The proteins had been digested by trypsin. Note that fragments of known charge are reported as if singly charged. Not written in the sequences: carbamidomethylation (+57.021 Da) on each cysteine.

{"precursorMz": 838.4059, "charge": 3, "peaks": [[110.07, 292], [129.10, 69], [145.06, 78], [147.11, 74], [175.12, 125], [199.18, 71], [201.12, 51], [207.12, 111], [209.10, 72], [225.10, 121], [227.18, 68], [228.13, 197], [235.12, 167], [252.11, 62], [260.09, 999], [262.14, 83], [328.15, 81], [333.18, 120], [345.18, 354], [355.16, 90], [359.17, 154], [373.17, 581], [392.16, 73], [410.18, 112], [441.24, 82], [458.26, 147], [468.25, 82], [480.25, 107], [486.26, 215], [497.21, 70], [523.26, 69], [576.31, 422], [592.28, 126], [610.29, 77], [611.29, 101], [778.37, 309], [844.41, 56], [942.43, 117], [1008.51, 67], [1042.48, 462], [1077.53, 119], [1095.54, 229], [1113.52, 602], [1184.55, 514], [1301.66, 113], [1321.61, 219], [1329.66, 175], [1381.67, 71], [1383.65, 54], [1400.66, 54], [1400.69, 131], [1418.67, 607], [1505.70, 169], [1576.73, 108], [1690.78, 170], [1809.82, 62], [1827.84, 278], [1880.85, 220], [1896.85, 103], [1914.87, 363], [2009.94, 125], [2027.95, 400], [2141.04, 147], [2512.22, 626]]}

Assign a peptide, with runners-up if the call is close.
SGDLILSHNASPHAATYSDSVQSR (0.99)

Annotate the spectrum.
260.09  b3
1418.67  y13
1113.52  y10
373.17  b4
1184.55  y11
1042.48  y9
576.31  y5
2027.95  y19
1914.87  y18
345.18  a4
778.37  y7
110.07  immonium H
1827.84  y17
1095.54  b11
1321.61  y12
486.26  b5
228.13  internal VQ
1329.66  b13
1690.78  y16
1505.70  y14
235.12  internal PH
2141.04  y20
458.26  a5
1400.69  b14
2009.94  y19-H2O
175.12  y1
225.10  internal SH
1077.53  b11-H2O
1301.66  a13
410.18  internal SHNA
207.12  internal PH-CO
1576.73  y15
1896.85  y18-H2O
355.16  b4-H2O
468.25  b5-H2O
145.06  b2
209.10  internal HA
199.18  internal LI-CO
227.18  internal LI
1008.51  b10
252.11  internal HN
1809.82  y17-H2O
1400.66  y13-H2O
201.12  internal LS

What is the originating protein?
SFRICE_017943 (SFRICE_017943, A0A2H1VYR3, Spodoptera frugiperda), residues 1823 to 1846; it is shared, with other genes numbering 1.

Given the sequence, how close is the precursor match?
The m/z calculates to 838.4054, so the error is +0.6 ppm.

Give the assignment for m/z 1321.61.
It is y12 at m/z 1321.61: the last 12 residues (HAATYSDSVQSR), charge 1+.

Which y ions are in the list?
y1, y5, y7, y9, y10, y11, y12, y13, y14, y15, y16, y17, y18, y19 and y20.